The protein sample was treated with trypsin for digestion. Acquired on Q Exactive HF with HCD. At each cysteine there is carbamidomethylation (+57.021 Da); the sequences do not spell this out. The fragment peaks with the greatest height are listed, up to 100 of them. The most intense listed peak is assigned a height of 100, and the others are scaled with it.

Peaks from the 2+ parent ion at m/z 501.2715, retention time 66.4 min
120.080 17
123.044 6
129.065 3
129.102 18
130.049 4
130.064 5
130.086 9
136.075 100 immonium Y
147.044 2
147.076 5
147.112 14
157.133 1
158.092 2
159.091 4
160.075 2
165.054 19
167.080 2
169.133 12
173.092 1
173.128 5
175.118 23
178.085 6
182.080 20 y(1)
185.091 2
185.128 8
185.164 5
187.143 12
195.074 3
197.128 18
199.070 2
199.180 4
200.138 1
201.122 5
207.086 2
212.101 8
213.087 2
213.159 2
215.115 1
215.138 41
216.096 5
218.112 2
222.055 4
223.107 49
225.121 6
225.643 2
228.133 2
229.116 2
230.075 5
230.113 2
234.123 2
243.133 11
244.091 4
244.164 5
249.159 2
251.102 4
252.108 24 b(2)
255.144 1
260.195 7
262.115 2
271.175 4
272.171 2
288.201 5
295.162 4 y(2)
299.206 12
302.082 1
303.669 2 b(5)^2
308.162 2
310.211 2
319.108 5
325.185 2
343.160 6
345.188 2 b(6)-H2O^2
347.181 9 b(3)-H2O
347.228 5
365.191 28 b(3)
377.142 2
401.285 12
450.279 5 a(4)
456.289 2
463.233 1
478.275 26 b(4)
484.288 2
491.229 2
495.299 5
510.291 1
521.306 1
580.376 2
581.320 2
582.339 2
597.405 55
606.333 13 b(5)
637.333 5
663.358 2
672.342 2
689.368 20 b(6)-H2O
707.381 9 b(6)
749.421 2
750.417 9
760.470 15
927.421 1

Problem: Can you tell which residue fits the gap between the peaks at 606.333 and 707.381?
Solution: Peak-to-peak difference 101.048; matches threonine (T), residue mass 101.048.

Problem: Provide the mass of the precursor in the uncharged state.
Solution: 1000.528 Da [(m/z − 1.00728) × 2].

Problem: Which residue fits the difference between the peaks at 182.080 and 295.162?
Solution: The gap equals 113.082 and corresponds to leucine or isoleucine (L/I), which has a residue mass of 113.084.

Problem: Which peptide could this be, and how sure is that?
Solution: HNLLQTLY
Conf.: very strong, 98%

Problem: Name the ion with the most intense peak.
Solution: Ion immonium Y is the peak at m/z 136.075: the immonium ion of tyrosine.

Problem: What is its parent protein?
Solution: Ran GTPase-activating protein 1 (Rangap1, P46061), residues 580 to 587.

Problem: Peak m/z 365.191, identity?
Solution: Peak at m/z 365.191, assigned b(3): the first 3 residues (HNL), charge 1+.

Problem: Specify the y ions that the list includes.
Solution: y1 and y2.